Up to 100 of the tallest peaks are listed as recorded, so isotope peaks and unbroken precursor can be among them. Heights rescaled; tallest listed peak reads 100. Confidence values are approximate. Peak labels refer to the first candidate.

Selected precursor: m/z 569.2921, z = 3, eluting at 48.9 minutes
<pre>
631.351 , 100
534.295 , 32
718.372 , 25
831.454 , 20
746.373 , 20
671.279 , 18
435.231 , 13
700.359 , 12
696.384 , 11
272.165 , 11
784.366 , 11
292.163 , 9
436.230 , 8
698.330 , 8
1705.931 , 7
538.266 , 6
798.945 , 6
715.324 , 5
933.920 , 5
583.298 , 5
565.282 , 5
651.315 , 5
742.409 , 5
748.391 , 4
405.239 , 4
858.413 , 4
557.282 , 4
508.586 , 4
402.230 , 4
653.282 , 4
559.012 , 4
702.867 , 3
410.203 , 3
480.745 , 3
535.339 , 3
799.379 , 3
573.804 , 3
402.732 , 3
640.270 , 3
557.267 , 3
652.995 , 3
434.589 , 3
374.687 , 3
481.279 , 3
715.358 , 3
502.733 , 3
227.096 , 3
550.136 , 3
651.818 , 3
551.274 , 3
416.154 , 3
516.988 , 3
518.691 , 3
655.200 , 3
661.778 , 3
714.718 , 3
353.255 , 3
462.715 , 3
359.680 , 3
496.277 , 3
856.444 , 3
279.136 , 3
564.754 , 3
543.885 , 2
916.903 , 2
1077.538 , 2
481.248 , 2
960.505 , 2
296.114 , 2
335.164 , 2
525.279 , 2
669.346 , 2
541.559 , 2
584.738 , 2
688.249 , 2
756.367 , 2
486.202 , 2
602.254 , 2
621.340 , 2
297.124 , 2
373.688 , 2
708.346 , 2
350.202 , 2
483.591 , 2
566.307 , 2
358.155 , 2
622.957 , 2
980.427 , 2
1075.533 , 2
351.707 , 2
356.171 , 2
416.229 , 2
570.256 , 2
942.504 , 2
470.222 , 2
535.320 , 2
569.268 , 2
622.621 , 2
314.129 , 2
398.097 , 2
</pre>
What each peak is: 272.165 y2+, 435.231 y3+, 534.295 y4+, 746.373 y6+, 373.688 y6++, 651.315 y11++, 292.163 b2+, 405.239 b3+, 631.351 b5+, 718.372 b6+, 831.454 b7+, 416.229 b7++, 960.505 b8+, 480.745 b8++, 1075.533 b9+, 538.266 b9++, 858.413 y7-NH3+, 700.359 b6-H2O+, 942.504 b8-H2O+, 671.279 int. PESLED, 481.248 b8++ isotope, 651.818 y11++ isotope
Matches:
1) YKLPESLEDPVYPR 0.99
Mods: none
Molecular formula: C79H120N18O24
Calculated mass: 1704.8723 Da
Precursor mass error: -10.4 ppm
Share of listed intensity explained: 54%
Neutral mass: 1704.854 Da

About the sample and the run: For digestion, trypsin was used.